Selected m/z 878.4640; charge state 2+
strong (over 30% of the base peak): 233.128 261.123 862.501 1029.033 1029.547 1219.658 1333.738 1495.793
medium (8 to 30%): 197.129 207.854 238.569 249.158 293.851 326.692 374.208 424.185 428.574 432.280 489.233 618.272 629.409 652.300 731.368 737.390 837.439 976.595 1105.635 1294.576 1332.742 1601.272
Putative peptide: YPYLDELPAVYTALK (90%)
Modified residues: none
Molecular formula: C85H126N16O24
Theoretical neutral mass: 1754.9131 Da
Mass error: +0.2 ppm
Explained intensity: 60%
Taxon: Chaetomium thermophilum
Peak annotations:
mz,ion
233.128,a2
261.123,b2
374.208,internal-PYL
424.185,b3
432.280,y4
489.233,internal-PYLD
618.272,internal-PYLDE
652.300,b5
862.501,y8
1219.658,y11
1332.742,y12
1333.738,y12 iso1
1495.793,y13

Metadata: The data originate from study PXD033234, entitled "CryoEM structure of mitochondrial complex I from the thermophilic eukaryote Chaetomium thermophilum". Source species: Thermochaetoides thermophila. Recorded for this sample: material: purified mitochondrial complex I. Peptides were produced with trypsin as the protease. Fragmentation was carried out by HCD, with Orbitrap Fusion Lumos as the instrument.